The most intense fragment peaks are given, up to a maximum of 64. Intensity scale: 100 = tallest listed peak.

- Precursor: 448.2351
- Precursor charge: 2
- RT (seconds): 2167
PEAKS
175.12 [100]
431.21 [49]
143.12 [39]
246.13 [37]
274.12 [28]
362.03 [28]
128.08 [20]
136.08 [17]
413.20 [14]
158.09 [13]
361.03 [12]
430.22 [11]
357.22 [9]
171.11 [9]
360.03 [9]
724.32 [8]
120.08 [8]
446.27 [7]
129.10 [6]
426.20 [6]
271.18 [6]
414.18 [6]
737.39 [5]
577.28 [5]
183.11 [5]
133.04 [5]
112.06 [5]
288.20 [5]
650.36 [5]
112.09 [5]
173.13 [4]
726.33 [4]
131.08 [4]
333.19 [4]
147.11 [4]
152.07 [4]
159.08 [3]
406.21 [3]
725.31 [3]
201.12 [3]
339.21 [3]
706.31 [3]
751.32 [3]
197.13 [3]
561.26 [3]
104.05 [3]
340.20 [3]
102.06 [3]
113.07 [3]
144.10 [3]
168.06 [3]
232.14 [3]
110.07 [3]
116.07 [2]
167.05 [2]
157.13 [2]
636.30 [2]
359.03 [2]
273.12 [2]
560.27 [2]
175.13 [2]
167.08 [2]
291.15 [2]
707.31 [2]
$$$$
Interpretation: ASSGFLSAR
Estimated probability: 95%
Calculated monoisotopic mass: 894.4559 Da
Error: -0.3 ppm
Matched intensity: 26%
Ions assigned:
- imm(R-NH3), 112.09
- imm(F), 120.08
- a2, 131.08
- y1-NH3, 158.09
- b2, 159.08
- y1, 175.12
- y3, 333.19
- y4, 446.27
- y6, 650.36
- y7, 737.39

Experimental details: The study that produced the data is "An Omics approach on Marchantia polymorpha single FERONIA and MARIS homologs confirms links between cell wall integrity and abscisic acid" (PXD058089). Species of origin: Marchantia polymorpha. Sample conditions: run type: fraction series; material: thallus with rhizoids; pooled conditions: Tak-1, Tak-2, Mpfer-1, Mpmri-1; extract: strong cation exchange fractionation; fraction: SCX fraction 7. Cleaved with trypsin. Spectra from Q Exactive Plus, fragmentation method HCD.